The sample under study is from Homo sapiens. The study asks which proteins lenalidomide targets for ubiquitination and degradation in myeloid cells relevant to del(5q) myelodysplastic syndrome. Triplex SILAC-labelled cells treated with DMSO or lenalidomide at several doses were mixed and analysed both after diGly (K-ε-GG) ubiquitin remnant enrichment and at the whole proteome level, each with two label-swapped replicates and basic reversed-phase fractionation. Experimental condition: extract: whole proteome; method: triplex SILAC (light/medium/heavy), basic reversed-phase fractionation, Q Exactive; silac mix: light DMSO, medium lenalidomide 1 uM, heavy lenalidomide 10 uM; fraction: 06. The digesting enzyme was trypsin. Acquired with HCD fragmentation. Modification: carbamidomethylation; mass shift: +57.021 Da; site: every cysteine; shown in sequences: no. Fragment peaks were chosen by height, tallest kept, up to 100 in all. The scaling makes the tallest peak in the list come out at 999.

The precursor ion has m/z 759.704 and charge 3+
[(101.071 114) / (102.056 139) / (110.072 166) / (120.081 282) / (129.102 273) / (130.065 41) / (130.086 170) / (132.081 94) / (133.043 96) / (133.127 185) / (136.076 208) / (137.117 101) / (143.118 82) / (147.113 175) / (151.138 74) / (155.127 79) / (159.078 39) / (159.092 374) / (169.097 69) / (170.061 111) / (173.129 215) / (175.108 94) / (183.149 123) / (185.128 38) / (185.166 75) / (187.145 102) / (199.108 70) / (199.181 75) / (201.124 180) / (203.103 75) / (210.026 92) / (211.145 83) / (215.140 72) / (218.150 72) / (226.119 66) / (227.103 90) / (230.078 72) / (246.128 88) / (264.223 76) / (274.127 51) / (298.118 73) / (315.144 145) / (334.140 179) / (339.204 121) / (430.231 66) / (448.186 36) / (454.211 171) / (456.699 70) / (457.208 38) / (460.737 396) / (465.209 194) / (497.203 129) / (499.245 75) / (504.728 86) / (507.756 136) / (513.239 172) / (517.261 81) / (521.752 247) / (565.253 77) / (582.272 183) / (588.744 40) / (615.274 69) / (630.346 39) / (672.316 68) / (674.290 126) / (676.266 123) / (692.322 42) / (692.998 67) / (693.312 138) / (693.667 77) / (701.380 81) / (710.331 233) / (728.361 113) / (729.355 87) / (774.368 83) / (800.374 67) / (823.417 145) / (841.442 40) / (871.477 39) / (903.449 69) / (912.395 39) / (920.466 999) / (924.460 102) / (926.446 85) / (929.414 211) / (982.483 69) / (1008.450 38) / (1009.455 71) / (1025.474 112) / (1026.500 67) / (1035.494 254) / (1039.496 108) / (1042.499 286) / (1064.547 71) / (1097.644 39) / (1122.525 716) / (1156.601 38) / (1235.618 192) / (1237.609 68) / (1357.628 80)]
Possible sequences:
1. WQKNDQELISDPLQQCFK 99%
Modifications: only the fixed ones | Intensity explained: 60% | Source protein: Activating signal cointegrator 1 (TRIP4, Q15650) | Taxon: Homo sapiens | Measured neutral mass: 2276.090 Da | Residues the ladder does not order: W1-Q2, K3-D5, C16-F17
Peak identities: 101.071 [imm Q], 102.056 [imm E], 120.081 [imm F], 129.102 [y1-H2O], 130.086 [y1-NH3], 133.043 [imm C(cam)], 147.113 [y1], 159.092 [imm W], 173.129 [internal IS-CO], 183.149 [internal PL-CO], 201.124 [internal IS], 211.145 [internal PL], 230.078 [internal ND], 298.118 [b2-NH3], 315.144 [b2], 339.204 [internal PLQ], 454.211 [y3], 456.699 [b7-NH3++], 460.737 [y7++], 465.209 [b7++], 513.239 [b8-NH3++], 521.752 [b8++], 582.272 [y4], 672.316 [b5], 693.312 [y5-NH3], 710.331 [y5], 800.374 [b6], 823.417 [y6], 903.449 [y7-NH3], 912.395 [b7-NH3], 920.466 [y7], 929.414 [b7], 1025.474 [b8-NH3], 1035.494 [y8], 1042.499 [b8], 1122.525 [y9], 1235.618 [y10], 1357.628 [b11]